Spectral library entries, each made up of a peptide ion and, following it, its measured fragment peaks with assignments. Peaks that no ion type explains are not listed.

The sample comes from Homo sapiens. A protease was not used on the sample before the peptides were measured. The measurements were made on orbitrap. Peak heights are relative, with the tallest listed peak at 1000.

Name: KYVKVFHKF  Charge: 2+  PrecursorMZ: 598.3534
  84.081	1000 "imm. K-NH3"
  101.108	100 "a1"
  110.071	129 "imm. H"
  120.081	61 "imm. F"
  136.075	479 "imm. Y"
  274.154	75 "b2-H2O"
  275.138	75 "b2-NH3"
  292.165	92 "b2"
  294.181	310 "y2"
  373.224	90 "b3-H2O"
  384.202	97 "internal VFH"
  391.233	120 "b3"
  413.230	114 "y3-H2O"
  431.240	141 "y3"
  512.297	269 "internal KVFH"
  578.310	117 "y4"
  600.386	66 "b5-H2O"
  677.376	98 "y5"
  805.469	283 "y6"
  874.523	83 "a7"
  902.522	688 "b7"
  904.540	415 "y7"
  1013.584	113 "b8-NH3"
  1030.620	482 "b8"
  1067.602	390 "y8"
Conf.: 99%

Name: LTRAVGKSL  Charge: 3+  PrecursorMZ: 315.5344
  84.081	104 "imm. K-NH3"
  86.097	1000 "imm. L/I"
  132.102	128 "y1"
  186.123	107 "b3 2+"
  201.124	62 "y2-H2O"
  219.134	177 "y2"
  311.180	74 "internal TRA-H2O"
  329.193	20 "internal TRA"
  365.733	20 "y7 2+"
  404.253	18 "y4"
  407.252	32 "b8 2+"
  428.263	49 "internal TRAV"
  442.277	138 "b4"
  831.505	329 "y8"
Conf.: 99%

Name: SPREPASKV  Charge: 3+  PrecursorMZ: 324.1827
  70.066	1000 "imm. P"
  72.081	588 "imm. V"
  84.081	272 "imm. K-NH3"
  102.055	59 "imm. E"
  118.086	90 "y1"
  157.097	78 "a2"
  246.181	88 "y2"
  333.212	124 "y3"
  383.204	39 "internal PRE"
  404.247	42 "y4"
  442.240	114 "a4"
  470.233	177 "b4"
  567.286	65 "b5"
  620.319	61 "b6-H2O"
  865.492	166 "y8-H2O"
  883.500	213 "y8"
  970.533	143 "precursor"
Conf.: 99%